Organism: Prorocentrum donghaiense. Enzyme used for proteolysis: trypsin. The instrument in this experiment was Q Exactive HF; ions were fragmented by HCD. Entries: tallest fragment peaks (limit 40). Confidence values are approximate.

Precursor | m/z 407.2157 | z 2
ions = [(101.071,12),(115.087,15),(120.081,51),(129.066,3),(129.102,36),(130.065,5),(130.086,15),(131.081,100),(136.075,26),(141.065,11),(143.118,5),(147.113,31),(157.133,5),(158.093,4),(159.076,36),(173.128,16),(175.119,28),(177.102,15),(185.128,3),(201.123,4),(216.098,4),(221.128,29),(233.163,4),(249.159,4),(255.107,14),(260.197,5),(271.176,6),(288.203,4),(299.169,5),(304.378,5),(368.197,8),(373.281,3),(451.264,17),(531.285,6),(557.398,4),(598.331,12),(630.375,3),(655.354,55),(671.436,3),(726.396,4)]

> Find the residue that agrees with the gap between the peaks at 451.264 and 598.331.
A residue mass of 147.068, that of phenylalanine (F), matches the observed gap of 147.067.

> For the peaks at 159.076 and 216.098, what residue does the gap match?
The gap amounts to 57.022; the matching residue is glycine (G) at residue mass 57.021.

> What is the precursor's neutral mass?
812.417 Da, obtained as 2 × (m/z − 1.00728).

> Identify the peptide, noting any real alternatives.
1. SAGFYIR (firm, 99%)

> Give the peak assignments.
175.119 is y1, 288.203 is y2, 451.264 is y3, 598.331 is y4, 655.354 is y5, 726.396 is y6, 159.076 is b2, 216.098 is b3, 158.093 is y1-NH3, 271.176 is y2-NH3, 141.065 is b2-H2O, 131.081 is a2, 101.071 is int AG-CO, 129.066 is int AG, 120.081 is imm F, 136.075 is imm Y

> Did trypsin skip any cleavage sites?
No.

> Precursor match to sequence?
The theoretical value, m/z 407.2163, yields a relative error of -1.5 ppm.

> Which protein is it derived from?
DNA/RNA-binding protein Alba-like domain-containing protein (PCOR1329_LOCUS39511, A0ABN9TIV6, Prorocentrum cordatum), residues 31 to 37.

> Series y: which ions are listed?
y1, y2, y3, y4, y5 and y6.